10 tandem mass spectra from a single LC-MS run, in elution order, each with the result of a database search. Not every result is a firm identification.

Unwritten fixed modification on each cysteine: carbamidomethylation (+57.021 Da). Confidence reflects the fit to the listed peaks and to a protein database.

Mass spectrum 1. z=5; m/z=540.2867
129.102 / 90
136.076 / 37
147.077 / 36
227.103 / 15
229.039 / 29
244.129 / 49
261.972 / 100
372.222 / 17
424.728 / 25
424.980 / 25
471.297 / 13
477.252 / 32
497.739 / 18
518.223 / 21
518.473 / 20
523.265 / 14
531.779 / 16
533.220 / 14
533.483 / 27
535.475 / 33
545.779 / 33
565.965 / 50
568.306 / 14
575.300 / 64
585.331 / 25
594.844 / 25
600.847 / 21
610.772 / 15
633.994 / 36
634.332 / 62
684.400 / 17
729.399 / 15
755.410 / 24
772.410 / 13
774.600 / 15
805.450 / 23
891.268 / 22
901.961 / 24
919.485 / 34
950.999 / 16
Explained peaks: 805.45 is y6 | 901.96 is y15²⁺ | 633.99 is y16³⁺ | 372.22 is b4 | 471.30 is b5 | 585.33 is b6 | 684.40 is b7 | 147.08 is y2-NH3²⁺ | 568.31 is b6-NH3 | 244.13 is int GSV | 136.08 is immonium Y | 634.33 is y16³⁺ isotope
Ranking:
- KGSVVNVNPTNTRAHSETPEIRKY [90%]

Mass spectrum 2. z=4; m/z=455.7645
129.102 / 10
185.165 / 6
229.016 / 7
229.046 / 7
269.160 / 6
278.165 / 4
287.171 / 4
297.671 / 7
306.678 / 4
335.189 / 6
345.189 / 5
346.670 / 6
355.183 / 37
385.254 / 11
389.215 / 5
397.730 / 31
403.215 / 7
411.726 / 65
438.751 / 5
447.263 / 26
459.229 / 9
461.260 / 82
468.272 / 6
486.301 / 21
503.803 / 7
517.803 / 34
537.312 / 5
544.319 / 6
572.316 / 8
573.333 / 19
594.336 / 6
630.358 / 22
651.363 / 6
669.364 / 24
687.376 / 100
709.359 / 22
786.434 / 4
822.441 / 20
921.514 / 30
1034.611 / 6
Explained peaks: 385.25 is y3 | 486.30 is y4 | 573.33 is y5 | 287.17 is y5²⁺ | 630.36 is y6 | 687.38 is y7 | 786.43 is y8 | 594.34 is b5 | 297.67 is b5²⁺ | 709.36 is b6 | 355.18 is b6²⁺ | 822.44 is b7 | 411.73 is b7²⁺ | 921.51 is b8 | 461.26 is b8²⁺ | 517.80 is b9²⁺ | 278.17 is y5-H2O²⁺ | 306.68 is y6-H2O²⁺ | 669.36 is y7-H2O | 335.19 is y7-H2O²⁺ | 346.67 is b6-NH3²⁺ | 403.22 is b7-NH3²⁺ | 345.19 is int STR
Ranking:
- KSQIHDIVLVGGSTRIP [99%]

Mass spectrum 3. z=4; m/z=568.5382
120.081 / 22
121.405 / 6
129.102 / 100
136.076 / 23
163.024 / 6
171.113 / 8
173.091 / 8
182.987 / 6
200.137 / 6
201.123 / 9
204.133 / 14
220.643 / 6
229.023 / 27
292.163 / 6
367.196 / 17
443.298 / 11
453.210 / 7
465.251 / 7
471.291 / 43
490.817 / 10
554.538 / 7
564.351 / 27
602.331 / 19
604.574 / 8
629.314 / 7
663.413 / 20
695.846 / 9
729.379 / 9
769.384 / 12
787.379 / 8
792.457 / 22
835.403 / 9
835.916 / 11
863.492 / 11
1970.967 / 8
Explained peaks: 204.13 is y2 | 367.20 is y3 | 835.40 is y15²⁺ | 1970.97 is y18 | 200.14 is b2 | 471.29 is b5 | 602.33 is b6 | 629.31 is b12-NH3²⁺ | 443.30 is a5 | 120.08 is immonium F | 136.08 is immonium Y
Ranking:
- KATAVMPDGQFKDISLSDYKG [90%]
Likely co-fragmented peptide: KLQGPQTSAEVYRIL (3+), giving 564.35 is y4 | 663.41 is y5 | 792.46 is y6 | 863.49 is y7

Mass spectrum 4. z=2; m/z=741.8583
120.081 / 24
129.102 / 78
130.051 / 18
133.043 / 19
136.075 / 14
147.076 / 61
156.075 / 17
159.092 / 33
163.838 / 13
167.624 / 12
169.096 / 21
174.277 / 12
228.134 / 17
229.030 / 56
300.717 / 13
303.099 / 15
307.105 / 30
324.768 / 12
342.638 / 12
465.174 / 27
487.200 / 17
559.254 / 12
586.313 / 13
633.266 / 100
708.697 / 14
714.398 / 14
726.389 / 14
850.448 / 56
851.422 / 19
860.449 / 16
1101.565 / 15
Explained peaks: 147.08 is y1 | 307.11 is y2 | 465.17 is y4 | 633.27 is y6 | 850.45 is b7 | 130.05 is y1-NH3 | 1101.57 is b10-H2O | 169.10 is int PA | 228.13 is int LN | 120.08 is immonium F | 133.04 is immonium C(cam)
Ranking:
- M(ox)KLNISFPATGCQ [90%]

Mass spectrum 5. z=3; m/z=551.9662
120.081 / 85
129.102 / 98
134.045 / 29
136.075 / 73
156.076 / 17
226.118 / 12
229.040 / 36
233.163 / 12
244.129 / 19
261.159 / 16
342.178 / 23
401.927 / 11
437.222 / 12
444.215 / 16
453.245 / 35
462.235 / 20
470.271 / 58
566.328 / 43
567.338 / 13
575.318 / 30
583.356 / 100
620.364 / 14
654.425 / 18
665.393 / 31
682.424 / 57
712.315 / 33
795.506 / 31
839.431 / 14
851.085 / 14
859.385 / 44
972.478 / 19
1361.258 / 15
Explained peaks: 134.05 is y1 | 712.32 is y6 | 859.39 is y7 | 972.48 is y8 | 470.27 is b4 | 583.36 is b5 | 682.42 is b6 | 795.51 is b7 | 453.25 is b4-NH3 | 566.33 is b5-NH3 | 665.39 is b6-NH3 | 620.36 is b11-NH3²⁺ | 654.43 is a6 | 233.16 is int LF-CO | 244.13 is int DK | 261.16 is int LF | 342.18 is int LNN | 462.24 is int FDKA | 120.08 is immonium F | 136.08 is immonium Y
Ranking:
- KLNNLVLFDKATYD [90%]

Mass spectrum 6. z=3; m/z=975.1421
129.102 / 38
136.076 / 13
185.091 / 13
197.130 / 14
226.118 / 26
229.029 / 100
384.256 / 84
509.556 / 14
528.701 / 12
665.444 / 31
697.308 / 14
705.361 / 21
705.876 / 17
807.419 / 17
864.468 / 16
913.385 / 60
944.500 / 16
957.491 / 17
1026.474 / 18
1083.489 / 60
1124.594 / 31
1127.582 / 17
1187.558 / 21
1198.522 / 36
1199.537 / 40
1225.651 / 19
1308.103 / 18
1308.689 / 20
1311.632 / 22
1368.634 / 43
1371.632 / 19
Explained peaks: 697.31 is y5 | 913.39 is y7 | 1026.47 is y8 | 1083.49 is y9 | 1198.52 is y10 | 1368.63 is y12 | 384.26 is b4 | 665.44 is b7 | 1124.59 is b12 | 1225.65 is b13 | 1308.69 is b14-H2O | 705.36 is b15-H2O²⁺ | 197.13 is int VP | 136.08 is immonium Y
Ranking:
- KGVVPLAGTDGETTTQGLDGLSERCAQY [90%]

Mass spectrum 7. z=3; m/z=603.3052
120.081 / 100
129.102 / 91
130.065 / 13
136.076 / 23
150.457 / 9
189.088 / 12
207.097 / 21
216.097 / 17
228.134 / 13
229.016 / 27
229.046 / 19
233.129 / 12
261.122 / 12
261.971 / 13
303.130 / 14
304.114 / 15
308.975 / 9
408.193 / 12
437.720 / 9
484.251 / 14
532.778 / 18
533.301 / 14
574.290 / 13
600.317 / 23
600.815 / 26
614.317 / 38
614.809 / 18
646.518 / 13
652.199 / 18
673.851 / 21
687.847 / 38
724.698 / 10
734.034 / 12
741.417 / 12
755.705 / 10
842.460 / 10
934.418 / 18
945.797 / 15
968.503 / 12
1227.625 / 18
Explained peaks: 207.10 is y2 | 484.25 is b8²⁺ | 532.78 is b9²⁺ | 1227.63 is b10 | 614.32 is b10²⁺ | 687.85 is b11²⁺ | 189.09 is y2-H2O | 303.13 is y3-H2O | 304.11 is y3-NH3 | 408.19 is int PYF | 120.08 is immonium F | 136.08 is immonium Y
Ranking:
- KFDRGYISPYFINTS [90%]

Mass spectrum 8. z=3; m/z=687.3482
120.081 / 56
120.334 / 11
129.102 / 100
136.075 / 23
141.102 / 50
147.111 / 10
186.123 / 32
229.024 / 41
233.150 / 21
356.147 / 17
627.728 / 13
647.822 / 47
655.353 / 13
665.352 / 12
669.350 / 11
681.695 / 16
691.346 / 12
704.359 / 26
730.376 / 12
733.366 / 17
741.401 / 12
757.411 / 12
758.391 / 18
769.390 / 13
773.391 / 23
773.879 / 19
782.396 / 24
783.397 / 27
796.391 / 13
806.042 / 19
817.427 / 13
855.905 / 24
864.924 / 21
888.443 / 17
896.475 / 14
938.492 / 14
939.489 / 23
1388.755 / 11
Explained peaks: 233.15 is y2 | 186.12 is b2 | 939.49 is b8 | 647.82 is b11²⁺ | 704.36 is b12²⁺ | 864.92 is b15²⁺ | 782.40 is b14-H2O²⁺ | 855.91 is b15-H2O²⁺ | 356.15 is int PEE | 120.08 is immonium F
Ranking:
- KGETKTFFPEEISSM(ox)VLT [90%]

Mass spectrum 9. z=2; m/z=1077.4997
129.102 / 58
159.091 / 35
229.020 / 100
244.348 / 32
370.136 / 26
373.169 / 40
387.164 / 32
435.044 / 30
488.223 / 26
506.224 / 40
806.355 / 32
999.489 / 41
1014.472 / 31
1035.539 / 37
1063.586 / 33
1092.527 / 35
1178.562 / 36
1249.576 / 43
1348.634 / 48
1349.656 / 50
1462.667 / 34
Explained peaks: 506.22 is y6 | 806.36 is y9 | 999.49 is b9 | 1249.58 is b11 | 1348.63 is b12 | 1462.67 is b14 | 387.16 is y5-H2O | 159.09 is immonium W
Ranking:
- KGQIEEAGWSYVGGWTGQGGS [90%]

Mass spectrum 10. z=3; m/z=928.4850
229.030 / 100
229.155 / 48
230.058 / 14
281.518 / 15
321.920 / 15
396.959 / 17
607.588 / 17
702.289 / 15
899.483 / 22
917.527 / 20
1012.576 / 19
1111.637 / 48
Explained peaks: 229.16 is y2 | 899.48 is b8 | 1012.58 is b9 | 1111.64 is b10
Ranking:
- KNLSDLIDLVPSLCEDLLSSVDQPL [60%]

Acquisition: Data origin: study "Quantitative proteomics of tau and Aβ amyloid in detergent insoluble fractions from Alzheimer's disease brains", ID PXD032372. Species of origin: Homo sapiens. The sample: material: frontal cortex; clinical group: Alzheimer's disease. Digestion enzyme: Lys-N. Instrument: Orbitrap Eclipse, HCD.